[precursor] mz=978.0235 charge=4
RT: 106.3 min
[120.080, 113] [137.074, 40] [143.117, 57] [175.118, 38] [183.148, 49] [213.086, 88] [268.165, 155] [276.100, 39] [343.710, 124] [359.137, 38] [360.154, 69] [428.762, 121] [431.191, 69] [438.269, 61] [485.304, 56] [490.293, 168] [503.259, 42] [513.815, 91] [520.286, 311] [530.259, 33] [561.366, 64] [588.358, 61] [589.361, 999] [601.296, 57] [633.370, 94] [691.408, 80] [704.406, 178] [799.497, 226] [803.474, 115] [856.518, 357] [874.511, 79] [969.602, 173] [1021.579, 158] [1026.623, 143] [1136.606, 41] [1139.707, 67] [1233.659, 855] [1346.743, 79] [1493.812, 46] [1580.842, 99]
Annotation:
175.118: y1
520.286: y4
633.370: y5
704.406: y6
803.474: y7
874.511: y8
1021.579: y9
1136.606: y10
1233.659: y11
1346.743: y12
1493.812: y13
1580.842: y14
490.293: b3
589.361: b4
799.497: b6
856.518: b7
969.602: b8
1026.623: b9
1139.707: b10
503.259: y4-NH3
561.366: a4
213.086: internal PD
268.165: internal AVP
276.100: internal M[Oxidation]Q
360.154: internal PDF
431.191: internal PDFA
438.269: internal PIGIG
530.259: internal PDFAV
601.296: internal PDFAVA
120.080: immonium F
Shortlist:
* [TMTpro]-GGAVPIGIGIGNADITEM[Oxidation]QTISFIPDFAVAIPTFR: 0.99
Modifications: a TMTpro tag on the N-terminus and oxidation on M18 | Chemical formula: C172[13C]7H283N41[15N]2O52S | Theoretical neutral mass: 3908.0719 Da | Mass error: -1.8 ppm | Intensity explained: 87% | Organism: Homo sapiens | Order not shown by the fragments: G1-A3, P5-I6, G11-I21, P32-F34

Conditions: The origin of the sample is Homo sapiens. Peptides were produced with trypsin as the protease. The peptide ions were fragmented by HCD; the mass spectrometer was Orbitrap Exploris 480.